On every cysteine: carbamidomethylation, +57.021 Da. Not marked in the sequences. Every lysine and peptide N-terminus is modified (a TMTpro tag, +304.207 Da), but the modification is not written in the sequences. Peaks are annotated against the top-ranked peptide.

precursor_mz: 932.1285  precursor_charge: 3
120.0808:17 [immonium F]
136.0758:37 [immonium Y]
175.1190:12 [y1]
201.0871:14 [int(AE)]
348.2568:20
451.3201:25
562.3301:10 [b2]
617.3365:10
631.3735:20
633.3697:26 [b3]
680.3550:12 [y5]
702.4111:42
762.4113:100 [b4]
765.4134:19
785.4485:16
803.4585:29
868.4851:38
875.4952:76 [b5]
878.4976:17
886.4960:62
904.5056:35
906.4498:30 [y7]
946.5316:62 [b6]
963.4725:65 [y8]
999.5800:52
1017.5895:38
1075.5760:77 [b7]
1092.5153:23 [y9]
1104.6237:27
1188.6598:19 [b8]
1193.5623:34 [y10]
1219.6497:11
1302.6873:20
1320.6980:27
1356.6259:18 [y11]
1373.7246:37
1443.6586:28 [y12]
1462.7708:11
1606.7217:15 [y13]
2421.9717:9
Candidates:
1) WAAELAELYSYTEGPEFLMNR - very high, 99%
Chemical formula: C122[13C]7H189N27[15N]2O38S; Error: -0.3 ppm; Source protein: Striatin-interacting protein 1 (Strip1, G3V8E2); Residues: 133-153; Species: Rattus norvegicus; Order taken from the database: W1-A2, P15-E16, F17-N20

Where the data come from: Sample from Rattus norvegicus. Proteolysis: trypsin. The mass spectrometer was Q Exactive HF.